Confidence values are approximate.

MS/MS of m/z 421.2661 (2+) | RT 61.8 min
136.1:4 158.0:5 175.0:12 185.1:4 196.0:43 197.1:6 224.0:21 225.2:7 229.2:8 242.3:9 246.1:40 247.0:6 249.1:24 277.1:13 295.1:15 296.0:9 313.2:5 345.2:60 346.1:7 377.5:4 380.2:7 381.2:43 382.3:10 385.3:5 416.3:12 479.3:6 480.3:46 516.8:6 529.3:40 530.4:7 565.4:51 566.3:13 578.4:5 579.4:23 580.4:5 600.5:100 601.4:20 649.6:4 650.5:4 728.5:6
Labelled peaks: 175.0 [y1 +R], 246.1 [y2 +A], 345.2 [y3 +V], 416.3 [y4 +A], 529.3 [y5 +L], 600.5 [y6 +A], 242.3 [b2 +QL], 313.2 [b3 +A], 158.0 [y1-NH3], 229.2 [y2-NH3], 224.0 [b2-H2O], 295.1 [b3-H2O], 479.3 [b5-H2O], 480.3 [b5-NH3], 578.4 [b6-H2O], 579.4 [b6-NH3], 649.6 [b7-H2O], 530.4 [y5+i], 580.4 [b6-NH3+i], 601.4 [y6+i]
Potential peptides:
1. QLALAVAR: confident, 99%
PTMs: none
Explained intensity: 62%

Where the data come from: The study's record names Triticum aestivum and [Pennisetum] glaucum subsp. monodii. Comparative physiological and proteomic study of drought stress responses in drought-tolerant and susceptible genotypes of pearl millet (843-22B, ICTP8203) and wheat (White Fife, TRI 5630). Roots, leaves and seeds were collected from well-watered control and drought-stressed plants with four biological replicates per condition to define stay-green and senescence proteome signatures. Conditions of this sample: extract: total protein, SDS-PAGE pre-fractionated, in-gel tryptic digest. Digested with trypsin. Instrument: LTQ Orbitrap Elite, CID. Fragments were measured at unit resolution, so match them within 0.5 m/z.